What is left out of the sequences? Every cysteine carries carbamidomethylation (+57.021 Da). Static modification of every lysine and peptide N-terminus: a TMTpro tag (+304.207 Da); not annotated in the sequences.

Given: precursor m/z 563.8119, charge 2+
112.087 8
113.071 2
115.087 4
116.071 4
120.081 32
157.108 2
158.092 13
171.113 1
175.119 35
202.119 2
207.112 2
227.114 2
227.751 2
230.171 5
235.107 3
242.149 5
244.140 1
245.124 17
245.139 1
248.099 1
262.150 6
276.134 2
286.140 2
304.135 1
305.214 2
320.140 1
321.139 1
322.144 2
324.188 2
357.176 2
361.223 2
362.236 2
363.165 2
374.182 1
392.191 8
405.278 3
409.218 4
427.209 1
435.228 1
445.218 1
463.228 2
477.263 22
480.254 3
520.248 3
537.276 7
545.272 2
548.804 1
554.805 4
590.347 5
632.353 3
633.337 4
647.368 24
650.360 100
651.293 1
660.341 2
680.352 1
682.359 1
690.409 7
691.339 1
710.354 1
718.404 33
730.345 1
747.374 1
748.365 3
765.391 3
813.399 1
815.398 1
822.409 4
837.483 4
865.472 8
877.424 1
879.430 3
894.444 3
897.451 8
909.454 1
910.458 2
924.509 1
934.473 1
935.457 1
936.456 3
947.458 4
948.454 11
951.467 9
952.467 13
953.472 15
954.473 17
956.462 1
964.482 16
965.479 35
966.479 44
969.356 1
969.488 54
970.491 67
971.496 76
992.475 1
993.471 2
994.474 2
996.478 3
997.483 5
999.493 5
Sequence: GDLGAFSR (confidence 99%)
Elemental formula: C43[13C]7H80N12[15N]2O15
Monoisotopic mass: 1125.6103 Da
Mass error: -0.9 ppm
Explained intensity: 45%
Protein match: Peptidyl-prolyl cis-trans isomerase NIMA-interacting 1 (PIN1, Q13526)
Position in protein: 120-127
Observed mass: 1125.609 Da
Stretches of unproven order: none
Explained peaks:
| m/z | ion |
|---|---|
| 112.087 | R-NH3 immonium |
| 120.081 | F immonium |
| 157.108 | y1-H2O |
| 158.092 | y1-NH3 |
| 171.113 | internal LG |
| 175.119 | y1 |
| 207.112 | internal FS-CO |
| 235.107 | internal FS |
| 242.149 | internal LGA |
| 244.140 | y2-H2O |
| 245.124 | y2-NH3 |
| 262.150 | y2 |
| 276.134 | internal GAF |
| 286.140 | internal DLG |
| 305.214 | intact tag |
| 357.176 | internal DLGA |
| 362.236 | b1 |
| 363.165 | internal GAFS |
| 392.191 | y3-NH3 |
| 409.218 | y3 |
| 463.228 | y4-NH3 |
| 477.263 | b2 |
| 480.254 | y4 |
| 520.248 | y5-NH3 |
| 537.276 | y5 |
| 554.805 | prec-H2O++ |
| 590.347 | b3 |
| 632.353 | y6-H2O |
| 633.337 | y6-NH3 |
| 647.368 | b4 |
| 650.360 | y6 |
| 690.409 | a5 |
| 718.404 | b5 |
| 747.374 | y7-H2O |
| 748.365 | y7-NH3 |
| 765.391 | y7 |
| 837.483 | a6 |
| 865.472 | b6 |

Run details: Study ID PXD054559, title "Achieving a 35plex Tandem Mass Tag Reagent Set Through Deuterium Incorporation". Material from Homo sapiens was analysed. Recorded for this sample: material: cells. The protease used was trypsin. Tandem mass spectra were obtained by HCD.